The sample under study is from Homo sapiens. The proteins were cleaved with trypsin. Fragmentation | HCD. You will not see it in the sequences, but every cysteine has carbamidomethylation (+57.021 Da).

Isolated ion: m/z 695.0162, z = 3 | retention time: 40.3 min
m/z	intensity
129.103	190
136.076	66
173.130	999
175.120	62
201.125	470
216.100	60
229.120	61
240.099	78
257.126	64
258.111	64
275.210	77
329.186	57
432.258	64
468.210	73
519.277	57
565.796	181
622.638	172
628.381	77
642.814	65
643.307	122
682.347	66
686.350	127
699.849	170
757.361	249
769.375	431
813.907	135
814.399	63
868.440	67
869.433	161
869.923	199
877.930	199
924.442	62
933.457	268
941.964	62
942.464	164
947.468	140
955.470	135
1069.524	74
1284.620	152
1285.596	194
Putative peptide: SLQQLDISQ[Deamidated]NSVSYDEKK
Estimated probability: 0.90
Other candidates: SLQQLDISQN[Deamidated]SVSYDEKK (prob. 0.05)
PTMs: deamidation on Q9
Calculated mass: 2082.0117 Da
Mass error: +7.2 ppm
Cleavages seen: 13 of 17
Protein's organism: Homo sapiens
Peak annotations, assuming the first: 129.103 y(1)-18; 136.076 imm. Y; 173.130 a(2); 201.125 b(2); 229.120 internal LD; 257.126 internal QQ; 275.210 y(2); 329.186 b(3); 519.277 y(4); 643.307 y(11)^2; 682.347 y(5); 699.849 y(12)^2; 757.361 y(13)^2; 769.375 y(6); 813.907 y(14)^2; 868.440 y(7); 869.433 y(15)-17^2; 877.930 y(15)^2; 933.457 y(16)-17^2; 941.964 y(16)^2; 955.470 y(8); 1069.524 y(9); 1285.596 y(11)